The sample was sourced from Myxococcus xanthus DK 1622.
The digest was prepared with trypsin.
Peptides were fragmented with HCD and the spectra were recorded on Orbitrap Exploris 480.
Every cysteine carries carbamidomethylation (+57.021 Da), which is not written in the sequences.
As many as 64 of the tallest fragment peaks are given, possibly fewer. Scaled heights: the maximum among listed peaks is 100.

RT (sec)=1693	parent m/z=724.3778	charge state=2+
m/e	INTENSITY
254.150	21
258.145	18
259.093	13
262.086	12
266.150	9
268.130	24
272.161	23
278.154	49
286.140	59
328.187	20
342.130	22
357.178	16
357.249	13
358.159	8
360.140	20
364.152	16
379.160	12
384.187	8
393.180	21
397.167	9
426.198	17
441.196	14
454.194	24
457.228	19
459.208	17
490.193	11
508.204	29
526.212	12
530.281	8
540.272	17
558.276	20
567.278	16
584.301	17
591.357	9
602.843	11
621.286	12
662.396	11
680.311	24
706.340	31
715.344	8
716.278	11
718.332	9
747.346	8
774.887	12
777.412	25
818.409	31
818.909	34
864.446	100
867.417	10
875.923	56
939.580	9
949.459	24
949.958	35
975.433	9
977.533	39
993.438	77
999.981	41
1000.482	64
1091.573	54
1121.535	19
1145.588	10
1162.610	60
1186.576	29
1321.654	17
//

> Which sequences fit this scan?
DGIANLSDAYALPK (0.99)

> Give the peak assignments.
864.446 -> y8 | 1162.610 -> y11 | 286.140 -> b3 | 1091.573 -> y10 | 977.533 -> y9 | 1186.576 -> b12-H2O | 777.412 -> y7 | 268.130 -> b3-H2O | 454.194 -> b5-NH3 | 258.145 -> a3 | 584.301 -> b6 | 567.278 -> b6-NH3 | 357.178 -> b4 | 357.249 -> y3 | 662.396 -> y6 | 1145.588 -> y11-NH3 | 591.357 -> y5
Looks chimeric with: AVTFDSGGLSLKPTDGMVDMK [z=3] - 272.161 -> b3 | 278.154 -> y2 | 393.180 -> y3 | 621.286 -> b6 | 680.311 -> y6 | 993.438 -> y9 | 1121.535 -> y10 | 1321.654 -> y12